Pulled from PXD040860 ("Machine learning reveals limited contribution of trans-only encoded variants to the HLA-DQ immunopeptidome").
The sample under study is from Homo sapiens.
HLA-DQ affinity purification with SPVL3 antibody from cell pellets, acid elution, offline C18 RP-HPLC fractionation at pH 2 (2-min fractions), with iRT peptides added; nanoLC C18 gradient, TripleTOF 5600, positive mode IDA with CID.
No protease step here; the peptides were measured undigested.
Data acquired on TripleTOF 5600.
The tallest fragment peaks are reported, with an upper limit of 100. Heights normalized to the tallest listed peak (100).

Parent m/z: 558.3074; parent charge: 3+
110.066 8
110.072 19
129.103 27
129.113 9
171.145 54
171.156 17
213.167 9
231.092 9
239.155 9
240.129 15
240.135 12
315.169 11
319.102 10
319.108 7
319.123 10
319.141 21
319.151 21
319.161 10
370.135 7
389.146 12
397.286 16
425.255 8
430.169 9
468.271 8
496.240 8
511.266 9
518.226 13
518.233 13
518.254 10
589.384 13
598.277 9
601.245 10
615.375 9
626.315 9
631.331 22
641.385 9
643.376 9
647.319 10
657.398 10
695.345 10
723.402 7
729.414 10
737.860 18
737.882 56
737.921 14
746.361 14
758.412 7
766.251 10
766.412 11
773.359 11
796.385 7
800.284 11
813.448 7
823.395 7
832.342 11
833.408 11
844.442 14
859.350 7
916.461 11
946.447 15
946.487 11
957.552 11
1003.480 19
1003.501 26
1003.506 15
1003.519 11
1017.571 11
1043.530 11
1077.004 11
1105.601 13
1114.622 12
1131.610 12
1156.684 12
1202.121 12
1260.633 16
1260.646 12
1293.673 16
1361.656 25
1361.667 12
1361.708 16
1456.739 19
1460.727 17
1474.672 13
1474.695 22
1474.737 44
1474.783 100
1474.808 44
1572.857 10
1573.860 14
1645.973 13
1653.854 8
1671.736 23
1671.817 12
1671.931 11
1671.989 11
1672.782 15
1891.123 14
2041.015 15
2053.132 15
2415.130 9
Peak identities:
110.07 → Imm-H
171.15 → a2
315.17 → internal EKG
319.14 → y2
430.17 → y3-17
518.23 → y4
631.33 → y5
737.88 → y13^2+
746.36 → y6
833.41 → y7
946.45 → y8
1003.48 → y9
1131.61 → y10
1260.63 → y11
1361.67 → y12
1456.74 → y13-18
1474.74 → y13
1474.78 → b14-17
1573.86 → y14
Match: VVITEKGISDLAQHY (0.99)
Modifications: none
Theoretical neutral mass: 1671.8832 Da
Mass error: +10.3 ppm
Matched intensity: 32%
Species: Homo sapiens
Neutral mass: 1671.900 Da
Residues whose order the peaks leave open: A12-Q13, H14-Y15